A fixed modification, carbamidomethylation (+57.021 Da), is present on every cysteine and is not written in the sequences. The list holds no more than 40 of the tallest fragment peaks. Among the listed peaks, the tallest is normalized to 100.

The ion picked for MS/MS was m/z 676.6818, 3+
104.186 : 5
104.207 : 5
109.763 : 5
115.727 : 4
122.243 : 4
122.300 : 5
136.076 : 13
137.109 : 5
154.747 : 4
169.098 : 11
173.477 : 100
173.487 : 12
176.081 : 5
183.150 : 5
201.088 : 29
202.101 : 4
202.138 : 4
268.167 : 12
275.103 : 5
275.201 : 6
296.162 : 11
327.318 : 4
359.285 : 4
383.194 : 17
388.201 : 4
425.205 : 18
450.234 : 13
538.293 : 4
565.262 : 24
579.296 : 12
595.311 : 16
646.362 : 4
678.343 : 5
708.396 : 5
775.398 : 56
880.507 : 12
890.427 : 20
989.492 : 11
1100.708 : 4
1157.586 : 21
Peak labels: 136.08 = imm(Y), 169.10 = int(PA), 201.09 = int(AE), 268.17 = a3+, 296.16 = b3+, 383.19 = int(PAVD), 388.20 = y7++, 425.21 = b4+, 450.23 = y4+, 538.29 = b5+, 565.26 = y5+, 579.30 = y11++, 595.31 = b6+, 678.34 = y6+, 708.40 = b7+, 775.40 = y7+, 890.43 = y8+, 989.49 = y9+, 1157.59 = y11+
Assignment: [Gln->pyro-Glu]-QIAELGIYPAVDPLDSTSR (prob. 99%)
Modified residues: cyclisation to pyroglutamate on the N-terminus
Molecular formula: C90H142N22O31
Error: +1.2 ppm
Backbone bonds with an ion: 12 of 18
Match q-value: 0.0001
Source protein: ATP synthase subunit beta (atpD, Q72E04)
Protein positions: 332-350
Protein's organism: Nitratidesulfovibrio vulgaris
Neutral mass: 2027.024 Da
Order taken from the database: Q1-A3, P9-A10, S16-R19

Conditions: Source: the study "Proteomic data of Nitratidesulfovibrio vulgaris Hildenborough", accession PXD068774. Organism(s): Nitratidesulfovibrio vulgaris str. Hildenborough. Recorded for this sample: strain: Hildenborough DSM 644; material: whole cell pellet; treatment: no sulfamethoxazole; dose: 0 µM; medium: hydrogen, acetate, sulfate; time: day 31, late stationary phase; extract: tryptic digest of crude extract. enzyme=trypsin. How were the spectra acquired? On Orbitrap Fusion, using HCD.